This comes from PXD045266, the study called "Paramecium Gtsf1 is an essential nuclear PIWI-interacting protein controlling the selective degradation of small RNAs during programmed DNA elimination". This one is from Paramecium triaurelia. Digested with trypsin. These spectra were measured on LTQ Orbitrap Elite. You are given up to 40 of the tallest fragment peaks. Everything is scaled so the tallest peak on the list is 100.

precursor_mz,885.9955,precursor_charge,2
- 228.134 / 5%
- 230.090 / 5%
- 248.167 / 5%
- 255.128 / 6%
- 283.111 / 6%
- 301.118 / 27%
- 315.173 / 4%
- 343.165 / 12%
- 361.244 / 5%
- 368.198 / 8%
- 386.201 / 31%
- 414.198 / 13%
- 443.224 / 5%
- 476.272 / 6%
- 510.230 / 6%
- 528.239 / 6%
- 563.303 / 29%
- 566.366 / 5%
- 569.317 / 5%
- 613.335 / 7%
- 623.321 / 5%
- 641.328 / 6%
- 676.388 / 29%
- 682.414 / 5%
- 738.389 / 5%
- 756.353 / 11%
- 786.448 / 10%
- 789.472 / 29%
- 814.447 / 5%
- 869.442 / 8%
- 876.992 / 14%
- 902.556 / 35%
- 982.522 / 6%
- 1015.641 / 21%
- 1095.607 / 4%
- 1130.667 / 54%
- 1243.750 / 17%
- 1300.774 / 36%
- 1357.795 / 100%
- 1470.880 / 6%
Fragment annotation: 361.244 -> y3 | 476.272 -> y4 | 563.303 -> y5 | 676.388 -> y6 | 789.472 -> y7 | 902.556 -> y8 | 1015.641 -> y9 | 1130.667 -> y10 | 1243.750 -> y11 | 1300.774 -> y12 | 1357.795 -> y13 | 1470.880 -> y14 | 301.118 -> b4 | 414.198 -> b5 | 528.239 -> b7 | 641.328 -> b8 | 756.353 -> b9 | 869.442 -> b10 | 982.522 -> b11 | 1095.607 -> b12 | 510.230 -> b7-H2O | 623.321 -> b8-H2O | 386.201 -> a5 | 613.335 -> a8 | 876.992 -> precursor-H2O^2 | 228.134 -> int(GGL)
Best candidate: ADGGLGGLDILLLSDLTK
Estimated probability: 99%
Chemical formula: C78H135N19O27; Calculated mass: 1769.9775 Da; Explained intensity: 86%; Bond coverage: 12 of 17; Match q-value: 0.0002; Measured neutral mass: 1769.976 Da